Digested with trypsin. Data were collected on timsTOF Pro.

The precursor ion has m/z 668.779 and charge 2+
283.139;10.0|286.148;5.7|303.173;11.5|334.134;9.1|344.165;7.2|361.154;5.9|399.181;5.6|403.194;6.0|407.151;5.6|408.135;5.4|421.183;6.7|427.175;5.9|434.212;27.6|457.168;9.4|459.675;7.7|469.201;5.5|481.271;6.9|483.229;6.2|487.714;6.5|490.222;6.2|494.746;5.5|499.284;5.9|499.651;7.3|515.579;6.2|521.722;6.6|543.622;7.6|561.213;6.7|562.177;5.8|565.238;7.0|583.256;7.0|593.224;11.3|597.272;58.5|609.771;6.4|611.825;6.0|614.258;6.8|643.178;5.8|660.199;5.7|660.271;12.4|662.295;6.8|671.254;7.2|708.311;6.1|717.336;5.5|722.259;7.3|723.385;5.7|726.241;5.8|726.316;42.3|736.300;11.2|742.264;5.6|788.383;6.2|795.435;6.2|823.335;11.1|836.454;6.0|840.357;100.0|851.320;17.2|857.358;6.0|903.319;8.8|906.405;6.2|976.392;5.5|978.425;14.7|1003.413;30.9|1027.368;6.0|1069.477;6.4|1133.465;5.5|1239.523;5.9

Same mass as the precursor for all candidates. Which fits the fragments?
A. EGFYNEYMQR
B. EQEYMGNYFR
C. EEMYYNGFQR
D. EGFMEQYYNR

Answer: A
Match counts for b and y ions: 7 for A, 0 for B, 1 for C and 2 for D.

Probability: 99%
Ion assignments:
286.148	y2-NH3
303.173	y2
334.134	b3
407.151	internal YNE
434.212	y3
593.224	b5-H2O
597.272	y4
660.271	p-NH3(2+)
708.311	y5-H2O
722.259	b6-H2O
726.316	y5
823.335	y6-NH3
840.357	y6
1003.413	y7
1133.465	y8-NH3